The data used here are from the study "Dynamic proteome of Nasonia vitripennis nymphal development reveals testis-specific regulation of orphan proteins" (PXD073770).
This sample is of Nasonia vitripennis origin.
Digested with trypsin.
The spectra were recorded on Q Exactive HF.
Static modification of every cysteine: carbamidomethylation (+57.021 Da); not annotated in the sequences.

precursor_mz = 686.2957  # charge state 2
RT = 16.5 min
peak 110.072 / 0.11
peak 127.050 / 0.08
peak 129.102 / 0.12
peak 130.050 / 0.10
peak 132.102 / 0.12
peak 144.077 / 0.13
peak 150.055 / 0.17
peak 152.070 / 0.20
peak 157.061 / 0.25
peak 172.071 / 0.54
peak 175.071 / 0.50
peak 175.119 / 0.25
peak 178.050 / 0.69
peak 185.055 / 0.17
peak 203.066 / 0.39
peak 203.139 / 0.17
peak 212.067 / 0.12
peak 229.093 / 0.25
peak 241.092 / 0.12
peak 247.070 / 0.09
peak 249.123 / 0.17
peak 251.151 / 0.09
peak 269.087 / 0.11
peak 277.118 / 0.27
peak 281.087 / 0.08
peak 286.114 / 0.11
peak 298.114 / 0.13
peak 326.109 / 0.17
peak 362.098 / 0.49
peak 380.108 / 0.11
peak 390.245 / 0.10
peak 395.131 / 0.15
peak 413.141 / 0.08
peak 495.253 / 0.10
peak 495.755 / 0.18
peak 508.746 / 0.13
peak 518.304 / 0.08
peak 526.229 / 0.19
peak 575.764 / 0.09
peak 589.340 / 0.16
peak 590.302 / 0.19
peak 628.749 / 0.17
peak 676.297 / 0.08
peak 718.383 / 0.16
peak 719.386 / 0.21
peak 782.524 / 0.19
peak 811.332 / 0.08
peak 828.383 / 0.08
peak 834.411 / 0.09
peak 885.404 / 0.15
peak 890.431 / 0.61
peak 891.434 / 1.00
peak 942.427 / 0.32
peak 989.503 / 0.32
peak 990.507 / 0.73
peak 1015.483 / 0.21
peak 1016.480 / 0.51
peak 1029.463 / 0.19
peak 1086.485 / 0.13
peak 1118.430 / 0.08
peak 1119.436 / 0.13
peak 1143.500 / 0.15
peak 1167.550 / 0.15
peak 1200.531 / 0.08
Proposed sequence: NGGGGSGGGDNHTTAI, 99%
Mods: none
Molecular formula: C52H82N20O24
Precursor error: -3.1 ppm
Share of listed intensity explained: 22%
Backbone bonds with an ion: 9 of 15
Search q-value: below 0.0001
Assignments: imm H 110.072; y1+ 132.102; a2+ 144.077; b2+ 172.071; y2+ 203.139; b3-NH3+ 212.067; b3+ 229.093; b4-NH3+ 269.087; b4+ 286.114; b5-NH3+ 326.109; b6-NH3+ 413.141; y8+ 828.383; y9+ 885.404; y10+ 942.427; y11+ 1029.463; y12+ 1086.485; y13+ 1143.500; y14+ 1200.531